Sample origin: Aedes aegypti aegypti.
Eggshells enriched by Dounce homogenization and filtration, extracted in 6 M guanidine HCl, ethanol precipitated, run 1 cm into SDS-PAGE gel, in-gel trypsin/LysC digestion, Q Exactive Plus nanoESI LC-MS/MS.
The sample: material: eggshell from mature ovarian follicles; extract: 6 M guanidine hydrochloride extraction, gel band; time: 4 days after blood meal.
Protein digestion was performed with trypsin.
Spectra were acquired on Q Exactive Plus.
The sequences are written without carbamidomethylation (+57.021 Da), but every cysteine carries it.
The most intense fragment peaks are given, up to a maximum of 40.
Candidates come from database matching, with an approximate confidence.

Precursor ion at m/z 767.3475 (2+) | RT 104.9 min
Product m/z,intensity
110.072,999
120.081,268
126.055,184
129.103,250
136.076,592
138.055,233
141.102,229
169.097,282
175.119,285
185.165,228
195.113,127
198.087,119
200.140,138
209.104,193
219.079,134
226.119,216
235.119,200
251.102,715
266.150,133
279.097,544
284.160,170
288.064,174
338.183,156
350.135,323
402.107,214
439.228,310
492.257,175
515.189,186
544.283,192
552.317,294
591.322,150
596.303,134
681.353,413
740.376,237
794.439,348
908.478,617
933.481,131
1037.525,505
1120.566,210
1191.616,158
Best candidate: DYAM(ox)ENLELTYR - very high, 99%
PTMs: oxidation on M4; Chemical formula: C66H100N16O24S; Explained intensity: 49%; Bond coverage: 10 of 11; Neutral mass: 1532.680 Da; Order taken from the database: D1-Y2
Peak annotations: 251.102 (a2), 908.478 (y7), 136.076 (Imm-Y), 279.097 (b2), 1037.525 (y8), 681.353 (y5), 794.439 (y6), 350.135 (b3), 439.228 (y3), 552.317 (y4), 175.119 (y1), 1120.566 (y9-CH4SO), 338.183 (y2), 219.079 (int AM(ox))